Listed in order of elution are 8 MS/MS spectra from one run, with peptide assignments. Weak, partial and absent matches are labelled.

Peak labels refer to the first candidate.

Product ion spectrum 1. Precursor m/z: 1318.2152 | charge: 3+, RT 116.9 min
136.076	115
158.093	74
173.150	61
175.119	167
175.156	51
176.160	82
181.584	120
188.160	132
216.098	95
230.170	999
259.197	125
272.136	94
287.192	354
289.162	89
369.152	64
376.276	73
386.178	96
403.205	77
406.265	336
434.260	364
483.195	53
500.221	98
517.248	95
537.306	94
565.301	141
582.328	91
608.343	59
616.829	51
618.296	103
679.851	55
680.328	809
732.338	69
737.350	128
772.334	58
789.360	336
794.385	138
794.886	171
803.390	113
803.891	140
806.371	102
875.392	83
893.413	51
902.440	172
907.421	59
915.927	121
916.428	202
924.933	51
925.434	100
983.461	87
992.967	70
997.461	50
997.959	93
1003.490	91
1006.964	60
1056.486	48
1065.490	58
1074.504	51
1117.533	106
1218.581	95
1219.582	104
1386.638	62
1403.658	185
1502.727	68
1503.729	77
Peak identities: y(1) (175.119) | y(2) (289.162) | y(3) (403.205) | y(4) (517.248) | y(5) (618.296) | y(6) (732.338) | y(7) (789.360) | y(8) (902.440) | y(9) (1003.490) | y(10) (1117.533) | y(11) (1218.581) | y(13) (1403.658) | y(14) (1502.727) | b(1) (287.192) | b(2) (434.260) | b(3) (565.301) | b(4) (680.328) | b(5) (737.350) | y(1)-17 (158.093) | y(2)-17 (272.136) | y(3)-17 (386.178) | y(4)-17 (500.221) | y(7)-17 (772.334) | y(13)-17 (1386.638) | b(6)-98 (806.371) | a(1) (259.197) | a(2) (406.265) | a(3) (537.306) | internal TN (216.098) | immonium Y (136.076) | whole tag (230.170) | y(11) 13C (1219.582) | y(14) 13C (1503.729)
Likeliest peptide: (+229.16)-GFMDGS(+79.97)SK(+229.16)GS(+79.97)NDENY(+79.97)YVGQTNTIGNTNNNR - 0.20; (+229.16)-GFMDGS(+79.97)S(+79.97)K(+229.16)GS(+79.97)NDENYYVGQTNTIGNTNNNR - 0.20; (+229.16)-GFMDGSS(+79.97)K(+229.16)GS(+79.97)NDENY(+79.97)YVGQTNTIGNTNNNR - 0.15; (+229.16)-GFMDGS(+79.97)SK(+229.16)GS(+79.97)NDENYY(+79.97)VGQTNTIGNTNNNR - 0.10; none of these - 0.35

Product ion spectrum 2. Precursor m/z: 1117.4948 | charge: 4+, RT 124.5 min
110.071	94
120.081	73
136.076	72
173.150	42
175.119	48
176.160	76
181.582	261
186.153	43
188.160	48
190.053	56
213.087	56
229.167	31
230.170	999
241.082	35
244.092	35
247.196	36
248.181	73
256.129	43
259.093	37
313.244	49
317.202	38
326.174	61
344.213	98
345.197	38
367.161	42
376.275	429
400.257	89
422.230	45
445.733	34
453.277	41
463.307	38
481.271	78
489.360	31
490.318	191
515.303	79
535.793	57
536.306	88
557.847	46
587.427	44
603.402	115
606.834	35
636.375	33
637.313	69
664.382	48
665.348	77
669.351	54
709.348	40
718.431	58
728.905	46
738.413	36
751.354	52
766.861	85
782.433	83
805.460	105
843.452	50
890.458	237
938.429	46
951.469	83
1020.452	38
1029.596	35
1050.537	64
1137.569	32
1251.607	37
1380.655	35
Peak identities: y(1) (376.275) | y(2) (490.318) | y(3) (603.402) | y(4) (718.431) | y(5) (805.460) | y(7) (1050.537) | b(1) (344.213) | b(2) (481.271) | b(4) (669.351) | b(5) (782.433) | b(4)-18^2+ (326.174) | a(2) (453.277) | immonium H (110.071) | immonium F (120.081) | whole tag (230.170)
Likeliest peptide: (+229.16)-NHSTILT(+79.97)DDNTS(+79.97)DDK(+229.16)GAELFNEDS(+79.97)VNMSDINK(+229.16) - 0.25; (+229.16)-NHSTILT(+79.97)DDNT(+79.97)S(+79.97)DDK(+229.16)GAELFNEDSVNMSDINK(+229.16) - 0.20; (+229.16)-NHSTILT(+79.97)DDNT(+79.97)SDDK(+229.16)GAELFNEDS(+79.97)VNMSDINK(+229.16) - 0.15; (+229.16)-NHSTILTDDNT(+79.97)S(+79.97)DDK(+229.16)GAELFNEDS(+79.97)VNMSDINK(+229.16) - 0.15; none of these - 0.25

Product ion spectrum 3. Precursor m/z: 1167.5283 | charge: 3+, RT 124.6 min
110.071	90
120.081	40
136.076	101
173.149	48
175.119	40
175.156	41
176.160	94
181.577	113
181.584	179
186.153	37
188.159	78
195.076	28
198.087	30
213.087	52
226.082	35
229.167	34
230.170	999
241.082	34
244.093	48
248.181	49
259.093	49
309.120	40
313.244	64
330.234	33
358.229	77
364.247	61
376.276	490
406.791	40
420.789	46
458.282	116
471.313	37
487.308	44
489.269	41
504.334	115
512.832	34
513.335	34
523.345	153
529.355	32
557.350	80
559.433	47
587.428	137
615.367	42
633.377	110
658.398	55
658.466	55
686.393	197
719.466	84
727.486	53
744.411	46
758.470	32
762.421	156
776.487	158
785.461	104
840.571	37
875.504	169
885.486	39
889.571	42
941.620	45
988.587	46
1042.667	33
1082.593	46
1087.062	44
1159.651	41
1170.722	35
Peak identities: y(1) (376.276) | y(2) (504.334) | y(3) (633.377) | y(4) (762.421) | y(5) (875.504) | y(6) (988.587) | y(8) (1159.651) | b(1) (587.428) | b(2) (658.466) | y(2)-17 (487.308) | y(3)-18 (615.367) | y(4)-18 (744.411) | b(3)-98 (727.486) | b(3)-98^2+ (364.247) | b(4)-98 (840.571) | b(4)-98^2+ (420.789) | b(5)-98 (941.620) | b(5)-98^2+ (471.313) | b(6)-98 (1042.667) | b(7)-98 (1170.722) | a(1) (559.433) | whole tag (230.170)
Likeliest peptide: (+229.16)-K(+229.16)AS(+79.97)LTTQS(+79.97)TS(+79.97)NNT(+79.97)NDGNILEEQK(+229.16) - 0.30; (+229.16)-K(+229.16)AS(+79.97)LTTQS(+79.97)T(+79.97)S(+79.97)NNTNDGNILEEQK(+229.16) - 0.25; (+229.16)-K(+229.16)AS(+79.97)LTTQS(+79.97)T(+79.97)SNNT(+79.97)NDGNILEEQK(+229.16) - 0.20; (+229.16)-K(+229.16)AS(+79.97)LTTQST(+79.97)S(+79.97)NNT(+79.97)NDGNILEEQK(+229.16) - 0.20
Species: Plasmodium falciparum

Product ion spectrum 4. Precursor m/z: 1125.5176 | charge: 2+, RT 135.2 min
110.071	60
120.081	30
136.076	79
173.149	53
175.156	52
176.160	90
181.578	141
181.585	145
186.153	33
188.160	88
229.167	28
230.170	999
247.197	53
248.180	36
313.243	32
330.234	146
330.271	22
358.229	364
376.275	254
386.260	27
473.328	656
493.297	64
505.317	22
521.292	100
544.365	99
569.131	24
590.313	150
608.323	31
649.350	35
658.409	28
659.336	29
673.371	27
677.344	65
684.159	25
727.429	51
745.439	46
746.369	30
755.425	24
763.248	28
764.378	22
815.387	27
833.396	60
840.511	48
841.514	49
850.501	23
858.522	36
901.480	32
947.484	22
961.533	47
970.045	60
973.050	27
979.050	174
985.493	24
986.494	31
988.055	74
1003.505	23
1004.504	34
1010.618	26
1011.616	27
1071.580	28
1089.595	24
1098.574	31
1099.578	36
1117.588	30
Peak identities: y(1) (376.275) | y(2) (473.328) | y(3) (544.365) | y(4) (658.409) | b(1) (358.229) | b(2) (521.292) | b(3) (608.323) | y(5)-98 (727.429) | y(6)-98 (840.511) | y(8)-98 (1010.618) | b(3)-18 (590.313) | b(4)-98 (677.344) | b(5)-98 (764.378) | a(1) (330.234) | a(2) (493.297) | immonium Y (136.076) | whole tag (230.170) | y(6)-98 13C (841.514) | y(8)-98 13C (1011.616)
Likeliest peptide: (+229.16)-QYSS(+79.97)SS(+79.97)LGIIS(+79.97)NAPK(+229.16) - 0.45; (+229.16)-QYSSS(+79.97)S(+79.97)LGIIS(+79.97)NAPK(+229.16) - 0.15; (+229.16)-QYSS(+79.97)S(+79.97)S(+79.97)LGIISNAPK(+229.16) - 0.10; (+229.16)-QYS(+79.97)SSS(+79.97)LGIIS(+79.97)NAPK(+229.16) - 0.10; none of these - 0.20
Species: Plasmodium falciparum

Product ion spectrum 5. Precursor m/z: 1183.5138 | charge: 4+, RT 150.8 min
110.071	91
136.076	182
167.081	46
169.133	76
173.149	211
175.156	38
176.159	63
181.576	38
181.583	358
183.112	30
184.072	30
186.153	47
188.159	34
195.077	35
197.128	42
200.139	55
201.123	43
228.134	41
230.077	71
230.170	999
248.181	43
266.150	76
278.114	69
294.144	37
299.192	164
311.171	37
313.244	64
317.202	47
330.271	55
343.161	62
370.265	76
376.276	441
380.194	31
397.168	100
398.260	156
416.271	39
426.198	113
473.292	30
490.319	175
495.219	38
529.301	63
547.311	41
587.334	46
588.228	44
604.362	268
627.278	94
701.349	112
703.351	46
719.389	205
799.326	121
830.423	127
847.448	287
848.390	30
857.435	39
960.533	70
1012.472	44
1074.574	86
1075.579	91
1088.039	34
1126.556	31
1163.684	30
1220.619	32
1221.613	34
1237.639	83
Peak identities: y(1) (376.276) | y(2) (490.319) | y(3) (604.362) | y(4) (719.389) | y(5) (847.448) | y(6) (960.533) | y(7) (1074.574) | y(8) (1237.639) | b(1) (397.168) | b(3) (627.278) | b(5) (799.326) | y(2)-17 (473.292) | y(3)-17 (587.334) | y(5)-17 (830.423) | y(8)-17 (1220.619) | b(2)-98 (398.260) | b(3)-98 (529.301) | b(5)-98 (701.349) | b(6)-98 (848.390) | internal PV-28 (169.133) | internal PV (197.128) | internal NL-28 (200.139) | internal NL (228.134) | internal ND (230.077) | internal YN (278.114) | internal PVN (311.171) | internal NDI (343.161) | internal PVND (426.198) | immonium H (110.071) | immonium Y (136.076) | whole tag (230.170) | y(7) 13C (1075.579) | y(8)-17 13C (1221.613)
Likeliest peptide: (+229.16)-S(+79.97)VMGDM(+15.99)NNLELNS(+79.97)LHRS(+79.97)ELYS(+79.97)PVNDIYNIQDNNK(+229.16) - 0.40; (+229.16)-S(+79.97)VMGDM(+15.99)NNLELNS(+79.97)LHRSELY(+79.97)S(+79.97)PVNDIYNIQDNNK(+229.16) - 0.20; (+229.16)-S(+79.97)VMGDM(+15.99)NNLELNSLHRS(+79.97)ELY(+79.97)S(+79.97)PVNDIYNIQDNNK(+229.16) - 0.20; (+229.16)-S(+79.97)VMGDM(+15.99)NNLELNS(+79.97)LHRS(+79.97)ELY(+79.97)SPVNDIYNIQDNNK(+229.16) - 0.05; none of these - 0.15
Species: Plasmodium falciparum

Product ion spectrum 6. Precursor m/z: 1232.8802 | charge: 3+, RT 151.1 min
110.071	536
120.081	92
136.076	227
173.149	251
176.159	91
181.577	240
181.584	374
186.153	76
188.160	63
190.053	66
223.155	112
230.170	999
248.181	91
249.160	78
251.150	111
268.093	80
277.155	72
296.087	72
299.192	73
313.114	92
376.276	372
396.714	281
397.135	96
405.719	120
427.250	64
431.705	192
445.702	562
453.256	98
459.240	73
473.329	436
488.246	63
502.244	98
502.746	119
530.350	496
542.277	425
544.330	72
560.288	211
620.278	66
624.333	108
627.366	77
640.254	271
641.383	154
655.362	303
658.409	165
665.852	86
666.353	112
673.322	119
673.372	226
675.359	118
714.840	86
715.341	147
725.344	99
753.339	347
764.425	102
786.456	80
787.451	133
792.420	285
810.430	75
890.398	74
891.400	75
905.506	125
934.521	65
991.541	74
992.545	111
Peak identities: y(1) (376.276) | y(2) (473.329) | y(3) (530.350) | y(4) (658.409) | y(5) (787.451) | y(6) (934.521) | y(7) (991.541) | b(3) (640.254) | b(4) (753.339) | b(5) (890.398) | b(5)^2+ (445.702) | b(6)^2+ (502.244) | b(9)^2+ (673.322) | y(4)-17 (641.383) | b(2)-98 (427.250) | b(3)-98 (542.277) | b(4)-98 (655.362) | b(5)-98 (792.420) | b(5)-98^2+ (396.714) | b(6)-98 (905.506) | b(6)-98^2+ (453.256) | b(9)-98^2+ (624.333) | b(10)-98^2+ (714.840) | a(4) (725.344) | internal IH-28 (223.155) | internal YL-28 (249.160) | internal IH (251.150) | internal YL (277.155) | immonium H (110.071) | immonium F (120.081) | immonium Y (136.076) | whole tag (230.170) | b(6)^2+ 13C (502.746) | b(10)-98^2+ 13C (715.341) | b(5) 13C (891.400)
Likeliest peptide: (+229.16)-S(+79.97)QDIHILNDT(+79.97)YLYVTS(+79.97)DEEGFEQGPK(+229.16) - 0.30; (+229.16)-S(+79.97)QDIHILNDT(+79.97)YLY(+79.97)VTSDEEGFEQGPK(+229.16) - 0.20; (+229.16)-S(+79.97)QDIHILNDT(+79.97)YLYVT(+79.97)SDEEGFEQGPK(+229.16) - 0.20; (+229.16)-S(+79.97)QDIHILNDT(+79.97)Y(+79.97)LYVTSDEEGFEQGPK(+229.16) - 0.15; none of these - 0.15
Species: Plasmodium falciparum

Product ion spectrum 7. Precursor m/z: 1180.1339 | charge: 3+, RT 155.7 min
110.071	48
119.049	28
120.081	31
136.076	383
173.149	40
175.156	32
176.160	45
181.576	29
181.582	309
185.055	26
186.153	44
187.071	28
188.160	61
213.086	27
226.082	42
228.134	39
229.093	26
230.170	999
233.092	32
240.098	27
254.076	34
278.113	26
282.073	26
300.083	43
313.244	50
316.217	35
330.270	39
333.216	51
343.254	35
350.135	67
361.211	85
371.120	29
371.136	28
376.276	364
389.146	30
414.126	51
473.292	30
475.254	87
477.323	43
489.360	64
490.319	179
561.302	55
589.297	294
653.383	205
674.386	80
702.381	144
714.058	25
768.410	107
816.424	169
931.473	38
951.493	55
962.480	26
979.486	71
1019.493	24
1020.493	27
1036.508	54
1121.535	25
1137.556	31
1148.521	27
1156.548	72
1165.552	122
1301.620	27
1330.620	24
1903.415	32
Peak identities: y(1) (376.276) | y(2) (490.319) | y(3) (653.383) | y(4) (768.410) | y(5) (931.473) | b(1) (361.211) | b(2) (475.254) | b(3) (589.297) | b(4) (702.381) | b(5) (816.424) | b(6) (979.486) | b(7) (1036.508) | b(8) (1165.552) | y(2)-17 (473.292) | b(8)-17 (1148.521) | a(1) (333.216) | a(3) (561.302) | a(4) (674.386) | a(6) (951.493) | a(8) (1137.556) | internal GE (187.071) | internal NI (228.134) | internal NN (229.093) | internal NY (278.113) | internal YGE (350.135) | immonium Y (136.076) | whole tag (230.170)
Likeliest peptide: (+229.16)-MNNINYGEYLNSDDAY(+79.97)S(+79.97)S(+79.97)SYDYNK(+229.16) - 0.10; (+229.16)-MNNINYGEYLNSDDAYS(+79.97)S(+79.97)S(+79.97)YDYNK(+229.16) - 0.10; (+229.16)-MNNINYGEYLNSDDAY(+79.97)S(+79.97)SS(+79.97)YDYNK(+229.16) - 0.10; (+229.16)-MNNINYGEYLNS(+79.97)DDAYS(+79.97)S(+79.97)SYDYNK(+229.16) - 0.05; none of these - 0.65

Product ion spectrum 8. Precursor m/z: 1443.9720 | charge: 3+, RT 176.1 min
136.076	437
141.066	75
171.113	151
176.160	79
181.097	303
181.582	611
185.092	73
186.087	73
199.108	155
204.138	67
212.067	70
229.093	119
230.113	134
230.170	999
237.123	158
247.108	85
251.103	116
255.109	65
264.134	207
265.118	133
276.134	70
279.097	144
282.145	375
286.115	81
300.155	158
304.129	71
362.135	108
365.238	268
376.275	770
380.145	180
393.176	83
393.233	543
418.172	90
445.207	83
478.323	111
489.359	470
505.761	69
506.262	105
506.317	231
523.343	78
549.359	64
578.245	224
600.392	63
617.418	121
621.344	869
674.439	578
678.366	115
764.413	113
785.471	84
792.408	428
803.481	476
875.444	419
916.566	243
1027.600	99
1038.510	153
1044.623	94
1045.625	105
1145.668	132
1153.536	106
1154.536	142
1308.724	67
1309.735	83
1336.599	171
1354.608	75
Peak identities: y(1) (376.275) | y(2) (489.359) | y(3) (617.418) | y(4) (674.439) | y(5) (803.481) | y(6) (916.566) | y(7) (1044.623) | y(8) (1145.668) | y(9) (1308.724) | b(1) (393.233) | b(2) (506.317) | b(3) (621.344) | b(4) (678.366) | b(5) (792.408) | y(3)-17 (600.392) | y(5)-18 (785.471) | y(7)-17 (1027.600) | b(6)-98 (875.444) | b(7)-98 (1038.510) | b(8)-98 (1153.536) | b(10)-98 (1354.608) | a(1) (365.238) | a(2) (478.323) | a(5) (764.413) | internal GI (171.113) | internal PT-18 (181.097) | internal AN (186.087) | internal PT (199.108) | internal NN (229.093) | internal TQ (230.113) | internal TY-28 (237.123) | internal TY-18 (247.108) | internal YD-28 (251.103) | internal TY (265.118) | internal YD (279.097) | internal PTT-18 (282.145) | internal NNG (286.115) | internal PTT (300.155) | internal TYD-18 (362.135) | internal TYD (380.145) | internal YTQ (393.176) | internal YTQI (506.262) | internal PTTYD (578.245) | immonium Y (136.076) | whole tag (230.170) | y(7) 13C (1045.625) | b(8)-98 13C (1154.536) | y(9) 13C (1309.735)
Likeliest peptide: (+229.16)-YIDGNT(+79.97)YDSNIY(+79.97)S(+79.97)ANNGIPTTYDYTQIEGQLK(+229.16) - 0.30; (+229.16)-YIDGNT(+79.97)YDS(+79.97)NIYS(+79.97)ANNGIPTTYDYTQIEGQLK(+229.16) - 0.15; (+229.16)-YIDGNTYDS(+79.97)NIYS(+79.97)ANNGIPTT(+79.97)YDYTQIEGQLK(+229.16) - 0.10; (+229.16)-YIDGNTYDS(+79.97)NIYS(+79.97)ANNGIPT(+79.97)TYDYTQIEGQLK(+229.16) - 0.10; none of these - 0.35

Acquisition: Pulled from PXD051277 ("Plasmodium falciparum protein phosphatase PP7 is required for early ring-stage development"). The sample was obtained from Plasmodium falciparum 3D7. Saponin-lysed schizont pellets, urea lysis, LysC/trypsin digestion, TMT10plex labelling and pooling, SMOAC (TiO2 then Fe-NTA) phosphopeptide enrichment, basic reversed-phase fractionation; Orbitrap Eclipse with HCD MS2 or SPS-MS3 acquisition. The sample: strain: 3D7 DiCre PP7-HA:loxP; material: schizonts (saponin-lysed parasite pellet); medium: RPMI 1640 with Albumax II in human erythrocytes; extract: SMOAC phosphopeptide enrichment, basic reversed-phase fractionation; tmt channels: vehicle (DMSO) vs rapamycin-induced PP7 disruption, 5 each; fraction: fraction 4. The digestion used trypsin. Fragmentation: HCD; instrument: Orbitrap Eclipse.